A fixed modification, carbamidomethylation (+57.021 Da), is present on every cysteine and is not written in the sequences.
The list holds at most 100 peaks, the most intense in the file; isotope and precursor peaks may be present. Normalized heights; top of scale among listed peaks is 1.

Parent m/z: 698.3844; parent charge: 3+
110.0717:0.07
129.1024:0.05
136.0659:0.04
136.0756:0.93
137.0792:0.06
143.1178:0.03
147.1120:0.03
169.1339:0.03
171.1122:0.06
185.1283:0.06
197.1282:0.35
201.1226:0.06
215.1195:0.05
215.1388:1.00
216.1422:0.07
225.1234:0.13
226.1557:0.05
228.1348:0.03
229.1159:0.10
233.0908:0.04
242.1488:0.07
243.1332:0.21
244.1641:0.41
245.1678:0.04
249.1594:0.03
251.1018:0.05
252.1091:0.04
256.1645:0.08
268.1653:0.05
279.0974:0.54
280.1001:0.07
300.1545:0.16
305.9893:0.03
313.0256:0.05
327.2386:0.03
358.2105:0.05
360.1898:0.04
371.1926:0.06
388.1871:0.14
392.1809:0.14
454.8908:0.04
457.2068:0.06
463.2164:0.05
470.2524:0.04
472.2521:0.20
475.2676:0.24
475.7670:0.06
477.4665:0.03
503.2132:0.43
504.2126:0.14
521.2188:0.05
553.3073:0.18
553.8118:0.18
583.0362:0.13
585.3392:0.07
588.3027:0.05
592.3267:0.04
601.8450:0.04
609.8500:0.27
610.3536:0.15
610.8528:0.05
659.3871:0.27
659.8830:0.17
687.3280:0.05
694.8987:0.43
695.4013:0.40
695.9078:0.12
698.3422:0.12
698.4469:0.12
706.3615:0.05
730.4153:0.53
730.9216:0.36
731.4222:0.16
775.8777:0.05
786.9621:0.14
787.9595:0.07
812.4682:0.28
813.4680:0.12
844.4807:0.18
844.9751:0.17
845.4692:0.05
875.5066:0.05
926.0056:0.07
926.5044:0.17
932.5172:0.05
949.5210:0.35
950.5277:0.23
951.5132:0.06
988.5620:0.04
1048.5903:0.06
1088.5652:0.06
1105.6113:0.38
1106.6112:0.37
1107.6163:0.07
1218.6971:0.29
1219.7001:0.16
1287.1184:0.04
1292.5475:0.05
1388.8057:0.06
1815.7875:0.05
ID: ELYDLAAVLGVHNLLNNPK
Match confidence: 0.99
Chemical formula: C95H153N25O28; Calculated mass: 2092.1317 Da; Share of listed intensity explained: 85%; Species: Homo sapiens; Neutral mass: 2092.131 Da; Order not shown by the fragments: E1-L2, N13-L14
Ions assigned: 215.1388 a2; 136.0756 immonium Y; 279.0974 internal YD; 730.4153 y14++; 694.8987 y13++; 503.2132 b4-H2O; 244.1641 y2; 695.4013 y13++ iso1; 1105.6113 y10; 1106.6112 y10 iso1; 730.9216 y14++ iso1; 949.5210 y8; 1218.6971 y11; 812.4682 y7; 609.8500 y11++; 659.3871 y12++; 475.2676 y8++; 950.5277 y8 iso1; 243.1332 b2; 472.2521 y4; 553.8118 y10++ iso1; 553.3073 y10++; 844.4807 y16++; 659.8830 y12++ iso1; 844.9751 y16++ iso1; 300.1545 internal DLA; 731.4222 y14++ iso2; 1219.7001 y11 iso1; 610.3536 y11++ iso1; 388.1871 b3-H2O; 504.2126 b4-H2O iso1; 392.1809 internal LYD; 786.9621 y15++; 225.1234 b2-H2O; 813.4680 y7 iso1; 695.9078 y13++ iso2; 229.1159 internal DL; 256.1645 internal LAA; 242.1488 internal AAV; 216.1422 a2 iso1; 110.0717 immonium H; 585.3392 y5; 926.0056 y17++; 1107.6163 y10 iso2; 280.1001 internal YD iso1; 185.1283 internal LA; 371.1926 internal DLAA; 475.7670 y8++ iso1; 1388.8057 y13; 137.0792 immonium Y iso1; 1048.5903 y9; 1088.5652 y10-NH3; 171.1122 internal AV; 201.1226 internal DL-CO; 463.2164 internal YDLA; 251.1018 internal YD-CO; 521.2188 b4; 129.1024 y1-H2O; 226.1557 y2-H2O; 358.2105 y3; 845.4692 y16++ iso2; 687.3280 b6-H2O; 610.8528 y11++ iso2; 245.1678 y2 iso1; 252.1091 internal HN; 228.1348 internal NL; 147.1120 y1; 143.1178 internal AV-CO

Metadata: Biological source: Homo sapiens. Fragmented using HCD.